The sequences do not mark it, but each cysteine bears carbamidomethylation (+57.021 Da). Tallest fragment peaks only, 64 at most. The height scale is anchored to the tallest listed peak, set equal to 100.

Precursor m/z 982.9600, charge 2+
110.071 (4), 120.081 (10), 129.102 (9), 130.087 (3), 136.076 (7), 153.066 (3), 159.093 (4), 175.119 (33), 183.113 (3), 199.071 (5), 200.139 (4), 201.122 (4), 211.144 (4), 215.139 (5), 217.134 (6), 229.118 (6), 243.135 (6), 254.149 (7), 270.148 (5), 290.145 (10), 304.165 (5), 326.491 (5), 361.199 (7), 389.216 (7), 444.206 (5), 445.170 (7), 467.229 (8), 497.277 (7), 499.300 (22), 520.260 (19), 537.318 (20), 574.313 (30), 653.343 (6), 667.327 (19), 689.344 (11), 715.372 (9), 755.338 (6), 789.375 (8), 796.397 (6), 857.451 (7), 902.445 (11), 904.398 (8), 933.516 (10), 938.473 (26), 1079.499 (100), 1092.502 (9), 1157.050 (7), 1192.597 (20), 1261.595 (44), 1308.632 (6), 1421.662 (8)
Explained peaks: y1 +R at 175.119 | y2 +D at 290.145 | y3 +V at 389.216 | y4 +M at 520.260 | y5 +F at 667.327 | y8 +PWE at 1079.499 | y9 +L at 1192.597 | y11 +ND at 1421.662 | b2 +ID at 229.118 | a2 at 201.122 | int. LP at 211.144 | int. SQND at 445.170 | imm(F) at 120.081 | imm(W) at 159.093
Proposed peptides:
1. IDVSQNDLPWEFMVDR selected as M+1 0.45
2. IDVSQ(+0.98)NDLPWEFMVDR 0.40
From protein: Thioredoxin domain-containing protein 11 (TXNDC11, Q6PKC3) | Location: 746-761 | Taxon: Homo sapiens

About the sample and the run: Sample source (organism): Homo sapiens. Digestion enzyme: trypsin. The technique used to fragment the peptides was HCD.